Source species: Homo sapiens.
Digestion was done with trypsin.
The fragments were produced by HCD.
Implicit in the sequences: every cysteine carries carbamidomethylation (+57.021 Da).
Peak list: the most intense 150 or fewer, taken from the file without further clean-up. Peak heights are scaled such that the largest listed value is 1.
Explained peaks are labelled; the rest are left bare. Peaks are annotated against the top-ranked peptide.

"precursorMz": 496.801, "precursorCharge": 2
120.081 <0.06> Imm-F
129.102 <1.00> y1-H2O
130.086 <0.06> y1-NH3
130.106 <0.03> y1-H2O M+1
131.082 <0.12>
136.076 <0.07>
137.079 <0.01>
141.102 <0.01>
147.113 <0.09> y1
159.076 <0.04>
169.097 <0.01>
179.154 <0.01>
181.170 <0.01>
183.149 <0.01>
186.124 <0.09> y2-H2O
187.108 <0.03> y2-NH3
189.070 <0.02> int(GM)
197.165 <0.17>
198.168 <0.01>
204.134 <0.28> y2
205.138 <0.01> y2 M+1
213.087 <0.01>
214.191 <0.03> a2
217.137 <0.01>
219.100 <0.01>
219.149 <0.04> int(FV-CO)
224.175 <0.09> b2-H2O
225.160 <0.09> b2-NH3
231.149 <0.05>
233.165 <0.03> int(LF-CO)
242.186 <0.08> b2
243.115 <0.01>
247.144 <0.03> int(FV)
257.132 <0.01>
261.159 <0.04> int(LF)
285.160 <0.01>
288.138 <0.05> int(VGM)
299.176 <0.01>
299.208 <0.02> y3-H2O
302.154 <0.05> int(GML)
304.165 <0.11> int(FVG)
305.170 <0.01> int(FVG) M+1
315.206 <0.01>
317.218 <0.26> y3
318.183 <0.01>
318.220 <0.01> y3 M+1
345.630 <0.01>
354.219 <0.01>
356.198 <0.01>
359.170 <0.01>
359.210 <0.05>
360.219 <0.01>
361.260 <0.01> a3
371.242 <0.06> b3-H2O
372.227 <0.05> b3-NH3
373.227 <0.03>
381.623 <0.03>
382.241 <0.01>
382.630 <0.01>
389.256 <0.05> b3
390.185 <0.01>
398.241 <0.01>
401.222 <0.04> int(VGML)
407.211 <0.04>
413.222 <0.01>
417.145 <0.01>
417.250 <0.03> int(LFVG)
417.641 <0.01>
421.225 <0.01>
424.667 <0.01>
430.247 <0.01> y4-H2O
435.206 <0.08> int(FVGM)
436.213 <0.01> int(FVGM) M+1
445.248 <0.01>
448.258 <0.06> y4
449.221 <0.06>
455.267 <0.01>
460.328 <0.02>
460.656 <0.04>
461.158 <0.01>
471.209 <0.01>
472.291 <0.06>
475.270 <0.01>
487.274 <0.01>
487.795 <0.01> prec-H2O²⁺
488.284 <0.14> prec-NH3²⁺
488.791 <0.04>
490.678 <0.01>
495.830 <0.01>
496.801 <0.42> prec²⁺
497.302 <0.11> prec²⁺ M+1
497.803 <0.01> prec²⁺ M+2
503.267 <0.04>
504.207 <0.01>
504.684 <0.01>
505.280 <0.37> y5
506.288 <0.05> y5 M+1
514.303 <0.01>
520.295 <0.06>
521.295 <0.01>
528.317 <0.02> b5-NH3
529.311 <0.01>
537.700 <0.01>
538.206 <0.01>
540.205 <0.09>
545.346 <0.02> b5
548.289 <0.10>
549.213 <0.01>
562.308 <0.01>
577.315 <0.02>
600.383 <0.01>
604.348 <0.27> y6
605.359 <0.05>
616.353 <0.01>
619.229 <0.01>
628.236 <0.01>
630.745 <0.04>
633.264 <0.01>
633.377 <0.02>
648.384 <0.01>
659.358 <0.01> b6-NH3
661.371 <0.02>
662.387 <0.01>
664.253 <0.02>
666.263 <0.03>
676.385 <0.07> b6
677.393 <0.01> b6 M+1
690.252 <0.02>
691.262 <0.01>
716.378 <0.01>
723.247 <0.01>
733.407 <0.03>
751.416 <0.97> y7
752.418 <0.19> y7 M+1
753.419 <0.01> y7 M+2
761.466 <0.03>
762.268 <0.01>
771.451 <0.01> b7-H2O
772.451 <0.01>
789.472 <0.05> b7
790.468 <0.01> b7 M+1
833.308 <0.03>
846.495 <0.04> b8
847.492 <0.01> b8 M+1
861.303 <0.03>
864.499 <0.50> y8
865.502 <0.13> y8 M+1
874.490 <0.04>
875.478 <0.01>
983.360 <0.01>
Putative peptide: KLFVGMLGK, probability 99%
Molecular formula: C47H81N11O10S
Intensity explained: 76%
Cleavages seen: 8 of 8
Precursor neutral mass: 991.587 Da